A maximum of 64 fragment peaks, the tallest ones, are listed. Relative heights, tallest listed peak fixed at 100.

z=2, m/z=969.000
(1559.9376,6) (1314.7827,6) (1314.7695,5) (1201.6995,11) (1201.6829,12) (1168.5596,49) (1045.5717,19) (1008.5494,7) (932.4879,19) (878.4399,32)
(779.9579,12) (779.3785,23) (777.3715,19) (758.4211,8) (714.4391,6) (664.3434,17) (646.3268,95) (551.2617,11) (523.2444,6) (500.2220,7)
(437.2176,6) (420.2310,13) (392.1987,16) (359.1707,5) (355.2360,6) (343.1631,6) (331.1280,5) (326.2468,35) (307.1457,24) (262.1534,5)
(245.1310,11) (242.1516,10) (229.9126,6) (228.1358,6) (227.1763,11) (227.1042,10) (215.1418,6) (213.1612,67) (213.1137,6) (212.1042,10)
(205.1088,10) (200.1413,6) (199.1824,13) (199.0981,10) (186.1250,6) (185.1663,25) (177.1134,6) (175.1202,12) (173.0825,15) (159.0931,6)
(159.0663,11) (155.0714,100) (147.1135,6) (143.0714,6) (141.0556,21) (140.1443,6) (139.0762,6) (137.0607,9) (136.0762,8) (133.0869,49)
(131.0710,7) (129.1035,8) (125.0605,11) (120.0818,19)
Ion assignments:
* 147.1135 = y1 +K
* 307.1457 = y2 +C(+57.02)
* 420.2310 = y3 +I
* 646.3268 = y5 +PE
* 777.3715 = y6 +M
* 1168.5596 = y9 +PFF
* 213.1612 = b2 +VL
* 326.2468 = b3 +L
* 129.1035 = y1-18
* 185.1663 = a2
* 331.1280 = internal QSD
* 355.2360 = internal LLQ
* 392.1987 = internal PFF
* 500.2220 = internal PEIC(+57.02)
* 523.2444 = internal PFFM
* 120.0818 = imm F
Leading candidate: VLLLQSDPFFMPEIC(+57.02)K, probability 0.99
Modified residues: carbamidomethylation on C15
Share of listed intensity explained: 39%
Taxon: Homo sapiens

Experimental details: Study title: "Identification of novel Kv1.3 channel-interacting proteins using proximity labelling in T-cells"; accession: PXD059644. Sample source (organism): Homo sapiens. Recorded for this sample: strain: Jurkat clone E6-1; material: cells; medium: RPMI-1640 with 10% FBS. Protein digestion was performed with trypsin. For these measurements the instrument was Q Exactive. Fragment m/z values are singly charged equivalents where a charge could be assigned, and as recorded otherwise.